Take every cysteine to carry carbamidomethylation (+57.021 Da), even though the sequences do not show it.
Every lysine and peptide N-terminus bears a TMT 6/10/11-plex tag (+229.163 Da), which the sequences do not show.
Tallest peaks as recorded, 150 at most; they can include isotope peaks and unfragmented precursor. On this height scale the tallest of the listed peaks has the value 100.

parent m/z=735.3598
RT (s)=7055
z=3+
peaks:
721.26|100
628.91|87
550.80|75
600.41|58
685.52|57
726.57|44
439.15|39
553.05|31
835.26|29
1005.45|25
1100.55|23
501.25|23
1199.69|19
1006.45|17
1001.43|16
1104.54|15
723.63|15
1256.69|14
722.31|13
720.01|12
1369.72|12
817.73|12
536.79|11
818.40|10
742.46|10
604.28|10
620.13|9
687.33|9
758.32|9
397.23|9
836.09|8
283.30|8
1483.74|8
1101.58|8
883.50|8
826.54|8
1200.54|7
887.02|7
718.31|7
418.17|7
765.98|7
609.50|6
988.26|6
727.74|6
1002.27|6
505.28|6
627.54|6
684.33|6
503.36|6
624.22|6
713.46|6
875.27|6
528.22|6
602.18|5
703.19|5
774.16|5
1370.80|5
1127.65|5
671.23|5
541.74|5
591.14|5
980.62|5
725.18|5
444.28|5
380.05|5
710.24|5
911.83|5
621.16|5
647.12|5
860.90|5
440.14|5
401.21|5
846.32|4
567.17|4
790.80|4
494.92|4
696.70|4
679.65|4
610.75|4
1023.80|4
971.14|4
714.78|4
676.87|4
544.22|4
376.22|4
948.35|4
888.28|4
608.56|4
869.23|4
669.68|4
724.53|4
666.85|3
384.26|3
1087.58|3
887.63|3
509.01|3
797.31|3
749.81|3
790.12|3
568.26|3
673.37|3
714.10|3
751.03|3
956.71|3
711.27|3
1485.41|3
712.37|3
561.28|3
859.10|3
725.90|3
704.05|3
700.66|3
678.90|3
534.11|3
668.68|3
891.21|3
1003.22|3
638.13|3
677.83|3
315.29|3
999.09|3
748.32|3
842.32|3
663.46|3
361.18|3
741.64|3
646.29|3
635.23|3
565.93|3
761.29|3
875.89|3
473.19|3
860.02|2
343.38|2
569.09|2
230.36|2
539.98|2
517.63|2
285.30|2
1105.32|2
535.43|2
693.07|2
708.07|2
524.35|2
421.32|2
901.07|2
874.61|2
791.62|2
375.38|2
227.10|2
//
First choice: MYYAENVVGLNPANPDAH
Match probability: 99%
Runners-up: none close
Formula: C95[13C]4H147N24[15N]O30S
Mass error: +0.2 ppm
Matched intensity: 58%
Cleavages seen: 11 of 17
Neutral mass: 2203.058 Da
Explained peaks: 227.10 y2; 439.15 y4; 440.14 y4+i; 501.25 b6(2+); 550.80 b7(2+); 553.05 y11(2+) or y5; 600.41 b8(2+); 624.22 y6; 628.91 b9(2+); 685.52 b10(2+); 687.33 b3; 721.26 y7; 722.31 y7+i; 723.63 y14(2+); 742.46 b11(2+); 758.32 b4; 835.26 y8; 836.09 y8+i; 948.35 y9; 1001.43 b6; 1002.27 b6+i; 1005.45 y10; 1006.45 y10+i; 1100.55 b7; 1101.58 b7+i; 1104.54 y11; 1199.69 b8; 1200.54 b8+i; 1256.69 b9; 1369.72 b10; 1370.80 b10+i; 1483.74 b11

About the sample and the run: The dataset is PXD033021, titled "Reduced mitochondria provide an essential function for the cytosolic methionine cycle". The specimen is from Paratrimastix pyriformis. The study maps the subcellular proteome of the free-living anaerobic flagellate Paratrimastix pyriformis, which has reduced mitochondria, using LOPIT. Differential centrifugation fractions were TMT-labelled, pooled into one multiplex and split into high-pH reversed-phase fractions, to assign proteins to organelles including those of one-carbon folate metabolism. Sample conditions: material: cells; tmt channels: differential centrifugation subcellular fractions (LOPIT). Protease used: trypsin. Acquired on Orbitrap Fusion with CID. Fragment tolerance: 0.5 m/z.